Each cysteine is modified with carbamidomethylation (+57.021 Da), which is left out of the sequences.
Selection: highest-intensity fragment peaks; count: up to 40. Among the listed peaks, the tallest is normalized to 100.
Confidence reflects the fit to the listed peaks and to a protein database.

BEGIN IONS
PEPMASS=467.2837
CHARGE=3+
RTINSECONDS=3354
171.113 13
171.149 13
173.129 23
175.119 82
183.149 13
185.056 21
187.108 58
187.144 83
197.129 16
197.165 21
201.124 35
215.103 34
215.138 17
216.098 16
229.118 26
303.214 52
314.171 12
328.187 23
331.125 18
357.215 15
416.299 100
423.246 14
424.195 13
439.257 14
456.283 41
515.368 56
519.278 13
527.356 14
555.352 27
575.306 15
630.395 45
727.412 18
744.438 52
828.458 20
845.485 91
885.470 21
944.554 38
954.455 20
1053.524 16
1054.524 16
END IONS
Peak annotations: 173.13 [internal VT-CO]; 175.12 [y1+]; 187.11 [internal DV-CO]; 201.12 [internal VT]; 215.10 [internal DV]; 216.10 [internal TN]; 229.12 [internal LD]; 303.21 [y2+]; 314.17 [internal DVV]; 328.19 [internal LDV]; 331.13 [internal TND]; 357.22 [b3+]; 416.30 [y3+]; 423.25 [y7++]; 439.26 [b4-NH3+]; 456.28 [b4+]; 515.37 [y4+]; 527.36 [a5+]; 555.35 [b5+]; 630.40 [y5+]; 727.41 [y6-NH3+]; 744.44 [y6+]; 828.46 [y7-NH3+]; 845.49 [y7+]; 885.47 [b8+]; 944.55 [y8+]
Putative peptide: KLDVVTNDVLKR [99%]
Mods: none
Elemental formula: C61H110N18O19
Calculated mass: 1398.8195 Da
Explained intensity: 77%
Cleavages seen: 9 of 11
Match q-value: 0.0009
Neutral mass: 1398.829 Da

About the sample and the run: Digest: trypsin. Mass spectrometer used: Q Exactive.